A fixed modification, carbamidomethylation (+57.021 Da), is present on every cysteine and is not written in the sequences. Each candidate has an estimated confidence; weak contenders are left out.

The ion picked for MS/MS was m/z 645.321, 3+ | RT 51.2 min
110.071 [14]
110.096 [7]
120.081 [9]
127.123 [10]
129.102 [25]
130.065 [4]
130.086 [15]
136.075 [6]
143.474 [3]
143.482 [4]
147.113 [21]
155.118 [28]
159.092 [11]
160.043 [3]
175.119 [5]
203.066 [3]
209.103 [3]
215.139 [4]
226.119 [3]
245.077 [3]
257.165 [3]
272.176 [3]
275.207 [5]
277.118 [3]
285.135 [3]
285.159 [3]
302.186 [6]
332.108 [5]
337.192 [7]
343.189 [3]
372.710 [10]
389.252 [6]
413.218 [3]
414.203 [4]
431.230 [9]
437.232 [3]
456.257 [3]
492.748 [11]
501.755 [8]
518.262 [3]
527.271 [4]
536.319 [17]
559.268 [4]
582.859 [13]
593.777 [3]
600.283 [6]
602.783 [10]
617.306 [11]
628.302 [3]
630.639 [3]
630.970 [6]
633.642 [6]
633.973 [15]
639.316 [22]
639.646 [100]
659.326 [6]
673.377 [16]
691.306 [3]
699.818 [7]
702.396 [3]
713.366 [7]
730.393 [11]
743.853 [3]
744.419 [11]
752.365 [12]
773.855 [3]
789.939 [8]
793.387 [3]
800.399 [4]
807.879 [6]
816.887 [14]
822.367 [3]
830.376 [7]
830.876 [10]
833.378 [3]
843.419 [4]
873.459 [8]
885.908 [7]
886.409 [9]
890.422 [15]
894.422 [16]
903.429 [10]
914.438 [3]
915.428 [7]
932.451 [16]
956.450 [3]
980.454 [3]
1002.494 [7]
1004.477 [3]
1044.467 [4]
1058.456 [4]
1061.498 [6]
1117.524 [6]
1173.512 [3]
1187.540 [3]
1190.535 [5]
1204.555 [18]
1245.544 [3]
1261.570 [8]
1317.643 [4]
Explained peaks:
m/z 147.113: y1
m/z 275.207: y2
m/z 389.252: y3
m/z 536.319: y4
m/z 673.377: y5
m/z 337.192: y5 2+
m/z 744.419: y6
m/z 372.710: y6 2+
m/z 873.459: y7
m/z 437.232: y7 2+
m/z 1002.494: y8
m/z 501.755: y8 2+
m/z 1117.524: y9
m/z 559.268: y9 2+
m/z 1204.555: y10
m/z 602.783: y10 2+
m/z 1317.643: y11
m/z 659.326: y11 2+
m/z 752.365: y12 2+
m/z 816.887: y13 2+
m/z 890.422: y14 2+
m/z 155.118: b1
m/z 302.186: b2
m/z 431.230: b3
m/z 617.306: b4
m/z 730.393: b5
m/z 932.451: b7
m/z 1061.498: b8
m/z 1190.535: b9
m/z 1261.570: b10
m/z 699.818: b11 2+
m/z 830.376: b13 2+
m/z 894.422: b14 2+
m/z 129.102: y1-H2O
m/z 130.086: y1-NH3
m/z 492.748: y8-H2O 2+
m/z 1187.540: y10-NH3
m/z 593.777: y10-H2O 2+
m/z 743.853: y12-NH3 2+
m/z 807.879: y13-H2O 2+
m/z 285.159: b2-NH3
m/z 413.218: b3-H2O
m/z 414.203: b3-NH3
m/z 600.283: b4-NH3
m/z 713.366: b5-NH3
m/z 800.399: b6-NH3
m/z 914.438: b7-H2O
m/z 915.428: b7-NH3
m/z 1044.467: b8-NH3
m/z 1173.512: b9-NH3
m/z 691.306: b11-NH3 2+
m/z 885.908: b14-NH3 2+
m/z 127.123: a1
m/z 702.396: a5
m/z 639.316: precursor-H2O 3+
m/z 639.646: precursor-NH3 3+
m/z 203.066: int(SD)
m/z 209.103: int(AH)
m/z 245.077: int(DE)
m/z 277.118: int(FE)
m/z 285.135: int(HF)
m/z 332.108: int(SDE)
m/z 527.271: int(HFNK)
m/z 110.071: imm. H
m/z 120.081: imm. F
m/z 159.092: imm. W
m/z 830.876: b13 2+ M+1
m/z 886.409: b14-NH3 2+ M+1
Rank 1: [Delta:H(2)C(2)]-KFEWLSDEEAHFNKK, fairly high, 90%
Matched intensity: 82%; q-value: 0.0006; Protein: Mitotic chromosome and X-chromosome-associated protein mix-1 (mix-1, Q09591); Taxon: Caenorhabditis elegans; Residues whose order the peaks leave open: none

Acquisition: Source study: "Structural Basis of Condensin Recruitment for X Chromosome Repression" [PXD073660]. The material is from Caenorhabditis elegans. Experimental condition: treatment: BS3 cross-linking; dose: 0.5 mM BS3; extract: in-gel trypsin digest of cross-linked bands. Digestion was done with trypsin. Analysis was carried out on Orbitrap Ascend.